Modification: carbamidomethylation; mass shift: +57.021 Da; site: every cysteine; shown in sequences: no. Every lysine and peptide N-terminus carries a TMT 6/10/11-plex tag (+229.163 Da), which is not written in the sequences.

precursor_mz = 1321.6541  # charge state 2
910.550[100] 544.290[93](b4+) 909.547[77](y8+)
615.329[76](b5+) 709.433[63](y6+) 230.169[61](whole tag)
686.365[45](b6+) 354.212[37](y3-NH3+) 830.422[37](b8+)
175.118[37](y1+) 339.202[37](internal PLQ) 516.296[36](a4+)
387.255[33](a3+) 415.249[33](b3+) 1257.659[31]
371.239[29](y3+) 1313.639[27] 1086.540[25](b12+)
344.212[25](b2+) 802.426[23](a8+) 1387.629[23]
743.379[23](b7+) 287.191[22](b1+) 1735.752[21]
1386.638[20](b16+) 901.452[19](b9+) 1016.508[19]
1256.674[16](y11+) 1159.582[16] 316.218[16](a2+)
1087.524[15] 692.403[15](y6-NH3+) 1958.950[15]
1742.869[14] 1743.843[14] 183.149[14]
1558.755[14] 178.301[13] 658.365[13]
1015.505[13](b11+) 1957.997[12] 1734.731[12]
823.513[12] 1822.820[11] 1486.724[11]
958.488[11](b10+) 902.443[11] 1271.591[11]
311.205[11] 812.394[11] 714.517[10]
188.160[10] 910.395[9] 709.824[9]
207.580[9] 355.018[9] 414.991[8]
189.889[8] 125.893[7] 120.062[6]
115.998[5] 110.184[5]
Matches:
1. GGAEAAGSAGGAAGGDMTDSIPLQPVR | 0.99
Modified residues: only the fixed ones
Chemical formula: C106[13C]4H181N32[15N]O40S
Theoretical neutral mass: 2641.2969 Da
Mass error: -1.2 ppm
Share of listed intensity explained: 63%
Cleavages seen: 17 of 26
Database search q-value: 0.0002
Protein match: Phospholipid-transporting ATPase (Atp9a, Q6DI68)
Residues: 44-70
Organism: Mus musculus
Observed mass: 2641.294 Da
Stretches of unproven order: A13-D16, M17-D19, S20-I21, P22-Q24, P25-V26

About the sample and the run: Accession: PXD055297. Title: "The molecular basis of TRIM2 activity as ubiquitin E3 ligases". The study covers Homo sapiens and Mus musculus. Experimental condition: method: TMT isobaric labelling, high pH reversed-phase fractionation, nanoLC-MS/MS DDA; fraction: fraction 7. The digest was prepared with trypsin. Spectra were acquired by HCD fragmentation.